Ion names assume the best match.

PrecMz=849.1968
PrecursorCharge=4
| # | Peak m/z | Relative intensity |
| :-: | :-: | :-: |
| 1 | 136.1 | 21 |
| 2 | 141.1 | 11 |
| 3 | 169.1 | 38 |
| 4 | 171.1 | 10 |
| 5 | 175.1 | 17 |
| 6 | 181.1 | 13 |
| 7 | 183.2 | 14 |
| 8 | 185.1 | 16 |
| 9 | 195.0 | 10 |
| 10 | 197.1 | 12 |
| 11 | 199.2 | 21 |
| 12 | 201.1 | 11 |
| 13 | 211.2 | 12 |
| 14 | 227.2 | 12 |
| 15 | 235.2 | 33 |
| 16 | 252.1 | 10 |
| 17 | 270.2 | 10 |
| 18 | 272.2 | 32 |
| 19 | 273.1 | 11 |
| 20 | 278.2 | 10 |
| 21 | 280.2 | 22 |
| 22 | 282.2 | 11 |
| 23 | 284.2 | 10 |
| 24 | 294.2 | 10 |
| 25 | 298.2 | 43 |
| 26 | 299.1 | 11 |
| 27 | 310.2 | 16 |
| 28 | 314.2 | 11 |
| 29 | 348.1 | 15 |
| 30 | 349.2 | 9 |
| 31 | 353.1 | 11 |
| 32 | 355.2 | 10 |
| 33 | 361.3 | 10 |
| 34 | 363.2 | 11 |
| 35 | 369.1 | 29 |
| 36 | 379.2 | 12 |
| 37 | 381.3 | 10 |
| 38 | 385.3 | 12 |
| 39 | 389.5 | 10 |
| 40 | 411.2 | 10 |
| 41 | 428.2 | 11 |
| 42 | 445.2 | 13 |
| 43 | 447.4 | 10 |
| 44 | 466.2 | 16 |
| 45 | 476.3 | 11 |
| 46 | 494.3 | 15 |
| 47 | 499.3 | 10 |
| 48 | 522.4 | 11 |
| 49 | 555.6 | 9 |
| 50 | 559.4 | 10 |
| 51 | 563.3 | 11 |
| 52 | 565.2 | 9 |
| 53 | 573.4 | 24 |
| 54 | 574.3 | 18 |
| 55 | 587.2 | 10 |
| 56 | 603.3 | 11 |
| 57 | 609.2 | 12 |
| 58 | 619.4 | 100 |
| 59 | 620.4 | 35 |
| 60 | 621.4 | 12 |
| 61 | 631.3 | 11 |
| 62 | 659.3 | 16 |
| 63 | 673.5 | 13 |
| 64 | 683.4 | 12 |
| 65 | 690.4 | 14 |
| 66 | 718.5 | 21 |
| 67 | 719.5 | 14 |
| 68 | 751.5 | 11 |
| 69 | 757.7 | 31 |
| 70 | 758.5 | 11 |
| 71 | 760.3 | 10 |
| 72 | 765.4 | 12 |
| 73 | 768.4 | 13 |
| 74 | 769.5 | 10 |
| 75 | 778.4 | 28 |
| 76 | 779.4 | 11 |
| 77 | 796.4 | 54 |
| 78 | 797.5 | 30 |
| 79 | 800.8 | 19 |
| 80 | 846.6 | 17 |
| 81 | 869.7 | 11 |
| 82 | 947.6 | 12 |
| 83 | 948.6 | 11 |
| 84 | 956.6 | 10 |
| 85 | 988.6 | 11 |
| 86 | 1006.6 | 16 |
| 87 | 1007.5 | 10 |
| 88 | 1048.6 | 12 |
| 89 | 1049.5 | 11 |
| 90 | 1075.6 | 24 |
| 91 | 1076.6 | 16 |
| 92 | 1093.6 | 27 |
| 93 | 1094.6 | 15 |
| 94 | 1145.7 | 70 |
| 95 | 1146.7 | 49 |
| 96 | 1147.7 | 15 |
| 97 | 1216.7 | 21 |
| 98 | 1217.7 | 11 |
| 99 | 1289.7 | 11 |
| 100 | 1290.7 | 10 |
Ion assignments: 175.1: y1 +R, 272.2: y2 +P, 385.3: y3 +L, 522.4: y4 +H, 619.4: y5 +P, 718.5: y6 +V, 846.6: y7 +Q, 947.6: y8 +T, 1048.6: y9 +T, 1145.7: y10 +P, 1216.7: y11 +A, 757.7: y14^2+ +PAE, 235.2: b2 +HP, 683.4: b6, 796.4: b7 +L, 447.4: b8^2+ +P, 1006.6: b9 +L, 1093.6: b10 +S, 1289.7: b12 +PV, 314.2: b3-18, 778.4: b7-18, 988.6: b9-18, 1075.6: b10-18, 136.1: imm Y, 620.4: y5 M+1, 779.4: b7-18 M+1, 797.5: b7 M+1, 1007.5: b9 M+1, 1076.6: b10-18 M+1, 1094.6: b10 M+1, 1146.7: y10 M+1, 1217.7: y11 M+1, 1290.7: b12 M+1
Top hit: HPPSYTLPLSPVLS[Phospho]PTLPAEAPTTQVPHLPR - 0.75; else HPPSYTLPLSPVLSPT[Phospho]LPAEAPTTQVPHLPR - 0.15; else HPPSYTLPLS[Phospho]PVLSPTLPAEAPTTQVPHLPR - 0.05
The peaks do not settle the modification site.
Protein match: mRNA-decapping enzyme 1A (Dcp1a, Q91YD3)
Protein positions: 326-356
Measured neutral mass: 3392.758 Da

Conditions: The sample under study is from Mus musculus. The measurements were made on Orbitrap Fusion Lumos. The fragment scans are low resolution (about ±0.5 m/z).